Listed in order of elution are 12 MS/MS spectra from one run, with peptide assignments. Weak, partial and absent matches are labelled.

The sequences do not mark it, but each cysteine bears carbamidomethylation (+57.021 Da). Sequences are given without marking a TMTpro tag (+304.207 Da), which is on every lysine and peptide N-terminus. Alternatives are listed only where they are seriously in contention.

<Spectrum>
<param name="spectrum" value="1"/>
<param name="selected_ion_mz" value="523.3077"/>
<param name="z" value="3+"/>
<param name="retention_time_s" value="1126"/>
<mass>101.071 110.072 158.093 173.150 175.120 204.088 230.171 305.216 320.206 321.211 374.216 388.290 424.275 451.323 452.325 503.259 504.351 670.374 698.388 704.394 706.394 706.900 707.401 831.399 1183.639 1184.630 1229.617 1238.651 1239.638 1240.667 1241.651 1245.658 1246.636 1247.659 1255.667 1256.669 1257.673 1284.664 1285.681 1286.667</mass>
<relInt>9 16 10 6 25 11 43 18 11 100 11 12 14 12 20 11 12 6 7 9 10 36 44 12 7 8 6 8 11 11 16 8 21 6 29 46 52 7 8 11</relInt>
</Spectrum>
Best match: KAQEEQAR (0.90)
Mods: only the fixed ones; Molecular formula: C54[13C]14H116N16[15N]4O21; Calculated monoisotopic mass: 1566.8975 Da
Annotation:
175.120: y1
305.216: intact tag
831.399: y7
374.216: y3
503.259: y4
158.093: y1-NH3
101.071: Q immonium

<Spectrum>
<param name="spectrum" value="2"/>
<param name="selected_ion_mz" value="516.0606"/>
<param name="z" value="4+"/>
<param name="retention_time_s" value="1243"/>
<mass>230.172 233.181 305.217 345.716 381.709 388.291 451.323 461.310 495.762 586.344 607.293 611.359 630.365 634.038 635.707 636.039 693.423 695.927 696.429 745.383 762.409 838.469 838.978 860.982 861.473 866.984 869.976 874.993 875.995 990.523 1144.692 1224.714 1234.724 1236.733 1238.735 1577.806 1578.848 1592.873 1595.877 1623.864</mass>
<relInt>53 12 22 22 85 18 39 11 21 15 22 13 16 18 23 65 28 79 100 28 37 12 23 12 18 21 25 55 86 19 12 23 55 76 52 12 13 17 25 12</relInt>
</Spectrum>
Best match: RGEDVETSKK (0.99)
Mods: only the fixed ones; Molecular formula: C70[13C]21H156N18[15N]6O28; Calculated monoisotopic mass: 2060.2048 Da
Annotation:
381.709: b4++
451.323: y1
762.409: b4
745.383: b4-NH3
305.217: intact tag
495.762: b6++
990.523: b6
861.473: b5
1592.873: b9-H2O
630.365: b3-NH3
461.310: b1

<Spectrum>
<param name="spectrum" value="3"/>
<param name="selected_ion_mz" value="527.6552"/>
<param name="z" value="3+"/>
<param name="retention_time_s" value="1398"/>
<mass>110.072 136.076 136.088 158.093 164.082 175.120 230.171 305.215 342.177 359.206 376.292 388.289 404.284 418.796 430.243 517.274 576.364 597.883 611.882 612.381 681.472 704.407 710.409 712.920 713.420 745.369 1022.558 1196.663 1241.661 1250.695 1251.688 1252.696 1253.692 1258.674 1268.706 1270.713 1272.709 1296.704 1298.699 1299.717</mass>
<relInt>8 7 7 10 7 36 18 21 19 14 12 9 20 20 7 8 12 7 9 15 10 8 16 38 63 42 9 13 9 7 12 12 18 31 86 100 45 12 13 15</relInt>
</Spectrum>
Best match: VKPMSAPSR (0.99)
Mods: only the fixed ones; Molecular formula: C57[13C]14H123N15[15N]4O18S; Calculated monoisotopic mass: 1579.9365 Da
Annotation:
745.369: y7
175.120: y1
305.215: intact tag
418.796: b2++
404.284: b1
342.177: y3-NH3
359.206: y3
576.364: b5++
376.292: a1
158.093: y1-NH3
611.882: b6++
517.274: y5
430.243: y4

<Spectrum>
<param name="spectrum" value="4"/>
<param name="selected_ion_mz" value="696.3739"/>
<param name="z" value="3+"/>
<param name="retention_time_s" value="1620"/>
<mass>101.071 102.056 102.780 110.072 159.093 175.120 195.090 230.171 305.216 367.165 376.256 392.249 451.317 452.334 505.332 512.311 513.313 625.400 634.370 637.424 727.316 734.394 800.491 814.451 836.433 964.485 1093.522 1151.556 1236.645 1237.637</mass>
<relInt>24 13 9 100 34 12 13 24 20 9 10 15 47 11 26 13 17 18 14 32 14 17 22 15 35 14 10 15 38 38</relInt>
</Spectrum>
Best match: SLESDQEGHYSVK (0.99)
Mods: only the fixed ones; Molecular formula: C78[13C]14H145N19[15N]4O31; Calculated monoisotopic mass: 2086.0828 Da
Annotation:
110.072: H immonium
451.317: y1
836.433: b5
637.424: y3
505.332: b2
101.071: Q immonium
800.491: y4
305.216: intact tag
392.249: b1
634.370: b3
964.485: b6
102.056: E immonium
195.090: internal GH
1093.522: b7

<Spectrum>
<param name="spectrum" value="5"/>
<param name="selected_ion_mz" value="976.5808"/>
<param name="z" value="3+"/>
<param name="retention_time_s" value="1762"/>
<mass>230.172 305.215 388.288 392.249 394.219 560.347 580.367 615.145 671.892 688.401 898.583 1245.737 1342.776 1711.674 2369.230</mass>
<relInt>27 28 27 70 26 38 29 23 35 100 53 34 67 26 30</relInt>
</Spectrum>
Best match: SPAQPPVTAKPPAQQAGLEK (0.90)
Mods: only the fixed ones; Molecular formula: C113[13C]21H222N28[15N]6O37; Calculated monoisotopic mass: 2926.7062 Da
Annotation:
688.401: b4
392.249: b1
1342.776: y10
560.347: b3
671.892: y10++
580.367: y2
305.215: intact tag

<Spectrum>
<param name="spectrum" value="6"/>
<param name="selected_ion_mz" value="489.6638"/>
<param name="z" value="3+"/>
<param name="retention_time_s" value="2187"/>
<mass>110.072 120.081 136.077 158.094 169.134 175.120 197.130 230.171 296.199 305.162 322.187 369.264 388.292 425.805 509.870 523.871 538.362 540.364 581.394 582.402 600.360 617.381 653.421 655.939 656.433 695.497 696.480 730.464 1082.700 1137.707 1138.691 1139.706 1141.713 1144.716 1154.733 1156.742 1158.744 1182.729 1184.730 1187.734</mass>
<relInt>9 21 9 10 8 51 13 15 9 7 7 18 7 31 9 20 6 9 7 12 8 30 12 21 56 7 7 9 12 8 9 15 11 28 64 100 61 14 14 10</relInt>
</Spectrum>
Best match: KIPVVFR (0.99)
Mods: only the fixed ones; Molecular formula: C58[13C]14H121N13[15N]4O14; Calculated monoisotopic mass: 1465.9630 Da
Annotation:
175.120: y1
425.805: b2++
617.381: y5
120.081: F immonium
523.871: b4++
369.264: b1++
158.094: y1-NH3
730.464: y6
296.199: internal PVV
600.360: y5-NH3
322.187: y2
305.162: y2-NH3

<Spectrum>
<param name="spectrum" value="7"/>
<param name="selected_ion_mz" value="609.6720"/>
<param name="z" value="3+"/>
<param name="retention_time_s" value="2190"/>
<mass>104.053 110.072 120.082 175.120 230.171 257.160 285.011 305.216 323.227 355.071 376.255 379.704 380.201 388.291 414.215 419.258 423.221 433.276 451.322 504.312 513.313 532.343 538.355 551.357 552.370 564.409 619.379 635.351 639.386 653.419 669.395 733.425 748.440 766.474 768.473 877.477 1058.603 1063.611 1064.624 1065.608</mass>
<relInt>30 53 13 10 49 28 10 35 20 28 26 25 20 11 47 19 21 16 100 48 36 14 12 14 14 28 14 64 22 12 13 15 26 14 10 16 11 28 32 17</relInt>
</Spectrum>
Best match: AHMNSVLMGMK (0.99)
Mods: only the fixed ones; Molecular formula: C66[13C]14H137N17[15N]4O20S3; Calculated monoisotopic mass: 1825.9862 Da
Annotation:
451.322: y1
110.072: H immonium
414.215: b5-H2O++
513.313: b2
305.216: intact tag
104.053: M immonium
257.160: b2++
376.255: b1
379.704: b4++
639.386: y3
423.221: b5++

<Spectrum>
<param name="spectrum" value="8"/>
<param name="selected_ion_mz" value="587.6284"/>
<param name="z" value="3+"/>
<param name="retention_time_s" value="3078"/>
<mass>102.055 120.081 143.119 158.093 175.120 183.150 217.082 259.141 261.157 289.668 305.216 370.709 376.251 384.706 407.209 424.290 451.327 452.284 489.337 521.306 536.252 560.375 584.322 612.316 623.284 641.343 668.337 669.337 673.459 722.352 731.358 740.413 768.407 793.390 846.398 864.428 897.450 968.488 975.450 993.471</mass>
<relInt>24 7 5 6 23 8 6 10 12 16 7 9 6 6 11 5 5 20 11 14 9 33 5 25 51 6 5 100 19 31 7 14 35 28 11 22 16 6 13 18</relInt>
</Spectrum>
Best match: FCGVEAAVSEMTR (0.99)
Mods: only the fixed ones; Molecular formula: C68[13C]7H122N18[15N]2O24S2; Calculated monoisotopic mass: 1759.8558 Da
Annotation:
669.337: b3
623.284: y5
768.407: b4
722.352: y6
793.390: y7
612.316: b2
102.055: E immonium
175.120: y1
864.428: y8
452.284: b1
993.471: y9
897.450: b5
740.413: a4
407.209: y3
259.141: y2-NH3
536.252: y4
305.216: intact tag
120.081: F immonium
217.082: internal SE
158.093: y1-NH3
641.343: a3
968.488: b6
584.322: a2
424.290: a1

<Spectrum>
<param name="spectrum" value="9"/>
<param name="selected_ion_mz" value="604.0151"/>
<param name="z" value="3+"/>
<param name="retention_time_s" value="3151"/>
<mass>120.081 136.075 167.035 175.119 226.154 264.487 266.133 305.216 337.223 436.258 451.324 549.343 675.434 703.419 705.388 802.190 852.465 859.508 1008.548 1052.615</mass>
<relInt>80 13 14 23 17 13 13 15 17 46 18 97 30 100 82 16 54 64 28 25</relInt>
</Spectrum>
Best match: MLPGVGVFGTSLTAR (0.99)
Mods: only the fixed ones; Molecular formula: C75[13C]7H137N19[15N]2O22S; Calculated monoisotopic mass: 1809.0143 Da
Annotation:
703.419: b4
549.343: b2
705.388: y7
120.081: F immonium
859.508: b6
852.465: y8
436.258: b1
1008.548: y10
175.119: y1
305.216: intact tag

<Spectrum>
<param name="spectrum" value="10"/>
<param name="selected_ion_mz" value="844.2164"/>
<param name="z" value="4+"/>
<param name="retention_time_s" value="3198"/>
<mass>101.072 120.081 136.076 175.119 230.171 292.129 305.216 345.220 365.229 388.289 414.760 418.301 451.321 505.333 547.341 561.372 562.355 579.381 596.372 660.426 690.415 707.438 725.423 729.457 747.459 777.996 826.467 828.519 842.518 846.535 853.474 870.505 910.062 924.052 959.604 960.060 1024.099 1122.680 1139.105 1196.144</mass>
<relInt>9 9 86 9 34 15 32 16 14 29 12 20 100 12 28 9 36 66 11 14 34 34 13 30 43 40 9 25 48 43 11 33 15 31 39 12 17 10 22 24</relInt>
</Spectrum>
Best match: LELSVLYKEYAEDDNIYQQK (0.99)
Mods: only the fixed ones; Molecular formula: C135[13C]21H244N28[15N]6O47; Calculated monoisotopic mass: 3372.8275 Da
Annotation:
451.321: y1
136.076: Y immonium
579.381: y2
842.518: b9++
747.459: b4
846.535: b5
777.996: b8++
959.604: b6
562.355: y2-NH3
690.415: y3-NH3
707.438: y3
870.505: y4
305.216: intact tag
924.052: b10++
729.457: b4-H2O
547.341: b2
828.519: b5-H2O
1196.144: b15++
1139.105: b14++
418.301: b1
1024.099: b12++
292.129: internal YQ
660.426: b3
725.423: internal YKE
596.372: internal YK
853.474: y4-NH3
1122.680: b7
101.072: Q immonium
561.372: y2-H2O

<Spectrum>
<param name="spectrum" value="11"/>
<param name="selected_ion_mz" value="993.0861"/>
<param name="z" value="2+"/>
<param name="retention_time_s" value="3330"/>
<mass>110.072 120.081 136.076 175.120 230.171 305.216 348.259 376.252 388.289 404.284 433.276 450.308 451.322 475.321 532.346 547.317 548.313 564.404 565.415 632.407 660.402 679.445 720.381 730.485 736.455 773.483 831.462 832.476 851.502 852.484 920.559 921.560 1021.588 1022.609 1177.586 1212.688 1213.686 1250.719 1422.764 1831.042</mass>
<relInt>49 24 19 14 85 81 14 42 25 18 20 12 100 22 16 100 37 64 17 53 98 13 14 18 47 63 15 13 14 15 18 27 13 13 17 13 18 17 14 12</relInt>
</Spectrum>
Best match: AGNILFTLDGDIK (0.99)
Mods: only the fixed ones; Molecular formula: C78[13C]14H151N17[15N]4O26; Calculated monoisotopic mass: 1984.1490 Da
Annotation:
547.317: b3
451.322: y1
660.402: b4
305.216: intact tag
564.404: y2
773.483: b5
632.407: a4
736.455: y4
376.252: b1
120.081: F immonium
433.276: b2
920.559: b6
1213.686: y8 isotope
348.259: a1
1212.688: y8
1021.588: b7

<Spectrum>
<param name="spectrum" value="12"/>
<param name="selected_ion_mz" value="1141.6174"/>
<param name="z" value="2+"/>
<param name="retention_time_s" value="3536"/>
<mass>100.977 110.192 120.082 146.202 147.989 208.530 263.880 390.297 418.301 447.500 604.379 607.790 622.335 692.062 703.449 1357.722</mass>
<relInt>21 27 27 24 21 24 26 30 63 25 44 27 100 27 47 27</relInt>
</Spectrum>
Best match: LWVIFPGEEGLDYGGVAR (0.60)
Annotation:
622.335: y6
418.301: b1
703.449: b3
604.379: b2
390.297: a1
120.082: F immonium
1357.722: b9-H2O

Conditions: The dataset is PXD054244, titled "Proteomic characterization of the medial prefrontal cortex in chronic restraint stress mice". The sample analysed here came from Mus musculus. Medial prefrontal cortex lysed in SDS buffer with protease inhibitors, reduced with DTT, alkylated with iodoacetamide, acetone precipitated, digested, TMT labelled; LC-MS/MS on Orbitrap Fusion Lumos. Peptides were generated by digestion with trypsin. MS used: Orbitrap Fusion Lumos.